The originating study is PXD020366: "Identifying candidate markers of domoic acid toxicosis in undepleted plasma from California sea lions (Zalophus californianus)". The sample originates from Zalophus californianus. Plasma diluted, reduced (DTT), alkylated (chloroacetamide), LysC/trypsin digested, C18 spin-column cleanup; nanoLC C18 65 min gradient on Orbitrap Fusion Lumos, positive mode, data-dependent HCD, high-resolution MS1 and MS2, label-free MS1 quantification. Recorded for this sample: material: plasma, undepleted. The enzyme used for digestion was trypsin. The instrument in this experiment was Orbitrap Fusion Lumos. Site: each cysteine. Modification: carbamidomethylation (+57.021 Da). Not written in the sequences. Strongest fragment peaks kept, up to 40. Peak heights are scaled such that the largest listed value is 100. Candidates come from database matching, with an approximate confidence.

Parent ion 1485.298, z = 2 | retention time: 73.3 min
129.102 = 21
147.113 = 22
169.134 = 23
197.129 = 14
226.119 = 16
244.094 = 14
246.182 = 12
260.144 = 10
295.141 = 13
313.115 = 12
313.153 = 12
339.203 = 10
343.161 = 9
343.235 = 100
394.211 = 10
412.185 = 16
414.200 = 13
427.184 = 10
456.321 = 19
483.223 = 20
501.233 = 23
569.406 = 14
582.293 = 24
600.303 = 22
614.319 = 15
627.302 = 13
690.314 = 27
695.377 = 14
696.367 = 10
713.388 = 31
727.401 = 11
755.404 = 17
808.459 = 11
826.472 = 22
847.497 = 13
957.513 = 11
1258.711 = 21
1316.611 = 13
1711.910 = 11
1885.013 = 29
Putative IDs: {"AVDQSVLLMKPEAELSPQSVYDLLPVK": 0.99}
PTMs: none
Formula: C134H221N31O42S
Bonds covered: 14 of 26
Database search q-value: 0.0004
Peaks accounted for: y1 (147.11); y2 (246.18); y3 (343.24); y4 (456.32); y5 (569.41); y7 (847.50); y11 (1258.71); y17 (1885.01); b4 (414.20); b5 (501.23); b6 (600.30); b7 (713.39); b8 (826.47); b9 (957.51); b16 (1711.91); y1-18 (129.10); b5-18 (483.22); b6-18 (582.29); b7-18 (695.38); b7-17 (696.37); b8-18 (808.46); PV-28 internal (169.13); PV internal (197.13); PQ internal (226.12); DQ internal (244.09); MK internal (260.14); SPQ-18 internal (295.14); SPQ internal (313.15); VDQ internal (343.16); PEAE internal (427.18); PEAELS internal (627.30); PQSVYD internal (690.31)